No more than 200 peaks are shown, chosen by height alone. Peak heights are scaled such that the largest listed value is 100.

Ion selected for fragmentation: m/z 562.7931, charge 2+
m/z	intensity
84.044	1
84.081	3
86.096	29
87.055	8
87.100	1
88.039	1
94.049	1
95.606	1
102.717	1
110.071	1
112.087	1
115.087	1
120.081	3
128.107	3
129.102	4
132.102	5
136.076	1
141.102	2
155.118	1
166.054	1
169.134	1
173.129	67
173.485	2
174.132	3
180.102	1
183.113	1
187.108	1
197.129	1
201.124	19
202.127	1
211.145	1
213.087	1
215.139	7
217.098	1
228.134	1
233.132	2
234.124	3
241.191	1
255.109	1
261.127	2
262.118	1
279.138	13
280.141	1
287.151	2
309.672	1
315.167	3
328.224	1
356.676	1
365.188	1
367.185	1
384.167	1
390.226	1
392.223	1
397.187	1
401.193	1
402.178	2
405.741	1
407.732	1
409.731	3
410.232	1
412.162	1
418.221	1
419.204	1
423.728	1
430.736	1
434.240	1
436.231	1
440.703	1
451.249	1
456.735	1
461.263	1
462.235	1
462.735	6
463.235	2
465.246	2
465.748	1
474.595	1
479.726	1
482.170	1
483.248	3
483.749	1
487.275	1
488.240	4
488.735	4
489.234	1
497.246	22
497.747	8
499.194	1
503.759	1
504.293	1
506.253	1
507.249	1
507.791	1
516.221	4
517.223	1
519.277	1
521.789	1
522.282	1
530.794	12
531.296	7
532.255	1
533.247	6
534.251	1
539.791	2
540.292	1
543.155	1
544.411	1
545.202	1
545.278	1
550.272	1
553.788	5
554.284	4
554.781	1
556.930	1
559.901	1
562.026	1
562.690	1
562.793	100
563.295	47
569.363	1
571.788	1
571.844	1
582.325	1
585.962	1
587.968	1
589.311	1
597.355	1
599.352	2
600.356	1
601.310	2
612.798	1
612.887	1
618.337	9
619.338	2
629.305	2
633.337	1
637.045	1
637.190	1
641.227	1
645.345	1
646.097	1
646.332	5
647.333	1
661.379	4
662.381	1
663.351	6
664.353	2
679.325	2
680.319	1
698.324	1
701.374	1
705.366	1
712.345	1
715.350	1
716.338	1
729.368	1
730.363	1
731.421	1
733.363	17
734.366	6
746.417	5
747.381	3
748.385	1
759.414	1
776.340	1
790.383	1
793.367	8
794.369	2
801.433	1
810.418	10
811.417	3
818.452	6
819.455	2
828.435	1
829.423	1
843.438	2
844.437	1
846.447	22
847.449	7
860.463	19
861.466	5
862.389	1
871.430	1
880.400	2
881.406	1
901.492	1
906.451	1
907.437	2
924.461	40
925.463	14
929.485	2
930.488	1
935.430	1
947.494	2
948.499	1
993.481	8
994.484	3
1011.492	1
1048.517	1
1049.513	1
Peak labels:
| m/z | ion |
|---|---|
| 562.793 | precursor++ |
| 173.129 | a2 |
| 563.295 | precursor++ isotope |
| 924.461 | y7 |
| 86.096 | imm. L/I |
| 846.447 | b7 |
| 497.246 | b8++ |
| 201.124 | b2 |
| 860.463 | y7-CH4SO |
| 733.363 | b6 |
| 925.463 | y7 isotope |
| 279.138 | y2 |
| 530.794 | precursor-CH4SO++ |
| 810.418 | y6 |
| 618.337 | b5 |
| 87.055 | imm. N |
| 497.747 | b8++ isotope |
| 993.481 | b8 |
| 215.139 | y2-CH4SO |
| 847.449 | b7 isotope |
| 531.296 | precursor-CH4SO++ isotope |
| 533.247 | int. NFRD |
| 818.452 | a7 |
| 462.735 | y7++ |
| 663.351 | y5 |
| 734.366 | b6 isotope |
| 861.466 | y7-CH4SO isotope |
| 553.788 | precursor-H2O++ |
| 746.417 | y6-CH4SO |
| 132.102 | y1 |
| 488.240 | b8-H2O++ |
| 488.735 | b8-NH3++ |
| 315.167 | b3 |
| 120.081 | imm. F |
| 811.417 | y6 isotope |
| 994.484 | b8 isotope |
| 174.132 | a2 isotope |
| 234.124 | int. NF-CO |
| 619.338 | b5 isotope |
| 907.437 | y7-NH3 |
| 599.352 | y5-CH4SO |
| 819.455 | a7 isotope |
| 463.235 | y7++ isotope |
| 664.353 | y5 isotope |
| 261.127 | y2-H2O |
| 929.485 | b8-CH4SO |
| 601.310 | b5-NH3 |
| 430.736 | y7-CH4SO++ |
| 829.423 | b7-NH3 |
| 419.204 | int. FRD |
| 262.118 | int. NF |
| 716.338 | b6-NH3 |
| 418.221 | int. NFR |
| 906.451 | y7-H2O |
| 112.087 | imm. R-NH3 |
| 462.235 | b4 |
| 202.127 | b2 isotope |
| 487.275 | y8-CH4SO++ |
| 534.251 | int. NFRD isotope |
| 87.100 | imm. L/I isotope |
| 392.223 | y3 |
| 280.141 | y2 isotope |
| 489.234 | b8-NH3++ isotope |
| 228.134 | int. LN |
| 88.039 | imm. D |
| 532.255 | int. RDIM(ox) |
| 930.488 | b8-CH4SO isotope |
| 519.277 | y8++ |
| 423.728 | b7++ |
| 715.350 | b6-H2O |
| 507.249 | y4 |
| 367.185 | b6++ |
| 828.435 | b7-H2O |
| 183.113 | b2-H2O |
| 705.366 | a6 |
| 434.240 | a4 |
| 600.356 | y5-CH4SO isotope |
| 309.672 | b5++ |
| 645.345 | y5-H2O |
| 328.224 | y3-CH4SO |
Proposed peptides:
#1 SLNFRDIM(ox)L | 99%
Formula: C49H81N13O15S
Intensity explained: 81%
From protein: Fatty acid synthase (FASN, P49327)
Stretches of unproven order: none

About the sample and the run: In terms of species, the sample is from Homo sapiens. Experimental condition: run type: fraction series; strain: SK-N-MC expressing HLA-A*02:01; material: cells; health: Ewing sarcoma; treatment: interferon gamma; dose: 100 IU/mL; time: 24 h; extract: HLA class I peptides (bb7.2 immunoprecipitation); fraction: 5. Digestion protocol: none (no protease). The measurements used Orbitrap Fusion as the mass spectrometer and HCD for fragmentation.